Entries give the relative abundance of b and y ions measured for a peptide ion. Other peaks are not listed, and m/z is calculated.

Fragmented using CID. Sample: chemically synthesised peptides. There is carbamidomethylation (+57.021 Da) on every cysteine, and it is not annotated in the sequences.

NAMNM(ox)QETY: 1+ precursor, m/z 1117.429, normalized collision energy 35
- 936.355 (100) "b8"
- 835.307 (95) "b7"
- 801.308 (87) "y6"
- 932.349 (45) "y7"
- 706.265 (31) "b6"
- 578.206 (26) "b5"
- 687.265 (24) "y5"
- 1003.386 (20) "y8"
- 540.230 (8) "y4"
- 431.171 (2) "b4"

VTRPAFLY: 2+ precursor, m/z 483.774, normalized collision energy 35
- 785.467 (100) "b7"
- 393.237 (52) "b7^2"
- 182.081 (47) "y1"
- 672.383 (47) "b6"
- 295.165 (30) "y2"
- 357.224 (20) "b3"
- 610.324 (19) "y5"
- 766.425 (7) "y6"
- 525.314 (6) "b5"
- 442.234 (4) "y3"
- 201.123 (3) "b2"
- 434.240 (3) "y7^2"
- 336.695 (2) "b6^2"
- 383.716 (2) "y6^2"

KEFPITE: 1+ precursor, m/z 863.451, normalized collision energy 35
- 459.245 (100) "y4"
- 606.313 (85) "y5"
- 716.398 (63) "b6"
- 615.350 (52) "b5"
- 405.213 (27) "b3"
- 249.108 (7) "y2"
- 735.356 (4) "y6"
- 258.145 (3) "b2"
- 502.266 (3) "b4"
- 362.192 (2) "y3"

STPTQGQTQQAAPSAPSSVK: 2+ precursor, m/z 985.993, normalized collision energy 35
- 772.420 (100) "y8"
- 891.953 (88) "y18^2"
- 1199.565 (32) "b12"
- 517.298 (24) "y5"
- 843.457 (24) "y9"
- 1454.687 (13) "b15"
- 914.494 (11) "y10"
- 1456.739 (9) "y15"
- 1128.528 (8) "b11"
- 1042.553 (7) "y11"
- 1271.659 (7) "y13"
- 588.335 (5) "y6"
- 1057.491 (4) "b10"
- 1170.611 (4) "y12"
- 929.432 (3) "b9"
- 1383.650 (3) "b14"
- 675.367 (2) "y7"
- 792.902 (2) "y16^2"
- 1399.718 (2) "y14"
- 700.326 (1) "b7"
- 801.374 (1) "b8"
- 942.477 (1) "y19^2"

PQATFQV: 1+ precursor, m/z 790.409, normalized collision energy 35
- 673.330 (100) "b6"
- 545.272 (52) "b5"
- 297.156 (32) "b3"
- 398.203 (22) "b4"
- 565.298 (20) "y5"
- 226.119 (6) "b2"
- 494.261 (6) "y4"
- 693.357 (6) "y6"
- 393.213 (4) "y3"
- 246.145 (3) "y2"

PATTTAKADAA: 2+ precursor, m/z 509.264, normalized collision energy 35
- 647.336 (100) "y7"
- 464.740 (91) "b10^2"
- 849.431 (91) "y9"
- 546.288 (68) "y6"
- 748.384 (68) "y8"
- 429.222 (36) "b9^2"
- 857.436 (32) "b9"
- 475.251 (30) "y5"
- 472.240 (25) "b5"
- 543.277 (25) "b6"
- 371.193 (20) "b4"
- 425.219 (20) "y9^2"
- 270.145 (18) "b3"
- 169.097 (16) "b2"
- 742.409 (16) "b8"
- 671.372 (14) "b7"
- 928.473 (14) "b10"
- 161.092 (7) "y2"
- 347.156 (5) "y4"
- 276.119 (2) "y3"
- 336.190 (2) "b7^2"

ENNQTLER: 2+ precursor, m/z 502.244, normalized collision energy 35
- 518.293 (100) "y4"
- 304.162 (93) "y2"
- 417.246 (45) "y3"
- 760.395 (29) "y6"
- 175.119 (27) "y1"
- 646.352 (20) "y5"
- 437.723 (18) "y7^2"
- 829.369 (18) "b7"
- 486.194 (15) "b4"
- 244.093 (13) "b2"
- 380.701 (9) "y6^2"
- 358.136 (5) "b3"
- 700.326 (5) "b6"
- 259.650 (4) "y4^2"
- 323.680 (4) "y5^2"
- 874.438 (4) "y7"
- 587.242 (2) "b5"

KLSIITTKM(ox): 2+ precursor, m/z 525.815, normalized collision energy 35
- 809.444 (100) "y7"
- 885.577 (75) "b8"
- 609.328 (60) "y5"
- 496.244 (58) "y4"
- 922.528 (57) "y8"
- 555.386 (30) "b5"
- 166.053 (24) "y1"
- 722.412 (24) "y6"
- 757.482 (23) "b7"
- 395.196 (20) "y3"
- 442.302 (20) "b4"
- 242.186 (18) "b2"
- 294.148 (15) "y2"
- 656.434 (14) "b6"
- 443.292 (10) "b8^2"
- 329.218 (7) "b3"
- 379.245 (5) "b7^2"
- 405.225 (2) "y7^2"

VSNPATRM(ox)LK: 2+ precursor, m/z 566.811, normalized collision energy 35
- 473.761 (100) "y8^2"
- 416.739 (92) "y7^2"
- 832.471 (83) "y7"
- 517.277 (75) "y9^2"
- 986.509 (33) "b9"
- 407.232 (25) "y3"
- 664.381 (17) "y5"
- 398.203 (8) "b4"
- 493.758 (8) "b9^2"
- 735.418 (8) "y6"
- 946.514 (8) "y8"

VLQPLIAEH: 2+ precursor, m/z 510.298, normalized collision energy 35
- 679.377 (100) "y6"
- 341.218 (33) "b3"
- 404.222 (27) "y7^2"
- 460.764 (24) "y8^2"
- 807.436 (22) "y7"
- 213.160 (15) "b2"
- 356.156 (15) "y3"
- 235.124 (11) "y4^2"
- 664.439 (8) "b6"
- 469.241 (4) "y4"
- 551.355 (3) "b5"
- 285.119 (2) "y2"
- 291.666 (2) "y5^2"
- 438.271 (2) "b4"
- 582.325 (2) "y5"
- 340.192 (1) "y6^2"